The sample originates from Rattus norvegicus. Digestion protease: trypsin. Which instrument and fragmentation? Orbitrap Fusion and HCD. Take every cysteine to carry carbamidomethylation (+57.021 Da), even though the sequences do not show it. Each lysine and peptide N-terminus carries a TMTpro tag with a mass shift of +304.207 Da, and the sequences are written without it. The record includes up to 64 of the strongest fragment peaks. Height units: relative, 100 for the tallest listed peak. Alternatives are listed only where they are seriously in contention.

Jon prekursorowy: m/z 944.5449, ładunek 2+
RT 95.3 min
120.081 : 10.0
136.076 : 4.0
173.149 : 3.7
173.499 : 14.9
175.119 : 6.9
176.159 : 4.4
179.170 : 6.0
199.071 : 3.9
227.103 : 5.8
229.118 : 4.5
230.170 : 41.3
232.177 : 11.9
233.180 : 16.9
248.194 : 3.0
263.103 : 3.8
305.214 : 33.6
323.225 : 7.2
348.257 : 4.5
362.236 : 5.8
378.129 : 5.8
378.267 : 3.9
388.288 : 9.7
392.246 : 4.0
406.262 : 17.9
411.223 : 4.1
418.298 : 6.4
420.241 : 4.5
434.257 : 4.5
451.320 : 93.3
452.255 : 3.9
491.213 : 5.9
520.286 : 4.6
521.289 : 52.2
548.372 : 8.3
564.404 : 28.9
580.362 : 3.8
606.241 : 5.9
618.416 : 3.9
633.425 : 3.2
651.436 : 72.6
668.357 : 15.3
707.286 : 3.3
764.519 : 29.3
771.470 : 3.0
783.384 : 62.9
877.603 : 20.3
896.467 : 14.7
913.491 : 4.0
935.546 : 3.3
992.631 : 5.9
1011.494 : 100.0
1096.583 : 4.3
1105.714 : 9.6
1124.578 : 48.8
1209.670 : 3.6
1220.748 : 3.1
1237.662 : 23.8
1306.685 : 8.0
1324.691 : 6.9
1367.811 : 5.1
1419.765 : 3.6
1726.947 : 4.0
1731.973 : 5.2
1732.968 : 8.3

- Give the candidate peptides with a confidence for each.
  TDFDLDIISLK
Estimated confidence: 0.99
Other possibilities: -

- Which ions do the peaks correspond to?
  - 120.08: Imm-F
- 229.12: int(DL)
- 263.10: int(DF)
- 305.21: cleaved tag
- 378.13: int(DFD)
- 378.27: a1
- 406.26: b1
- 451.32: y1
- 491.21: int(DFDL)
- 521.29: b2
- 564.40: y2
- 633.43: y3-H2O
- 651.44: y3
- 668.36: b3
- 764.52: y4
- 783.38: b4
- 877.60: y5
- 896.47: b5
- 935.55: prec-H2O++
- 992.63: y6
- 1011.49: b6
- 1096.58: a7
- 1105.71: y7
- 1124.58: b7
- 1209.67: a8
- 1220.75: y8
- 1237.66: b8
- 1306.69: b9-H2O
- 1324.69: b9
- 1367.81: y9
- 1419.77: b10-H2O

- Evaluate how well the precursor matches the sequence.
  The calculated m/z is 944.5498, so the error is -5.2 ppm.

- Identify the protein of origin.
  Glutamate receptor ionotropic, kainate 3 (Grik3, P42264), residues 388 to 398.

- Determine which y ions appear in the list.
  y1, y2, y3, y4, y5, y6, y7, y8 and y9.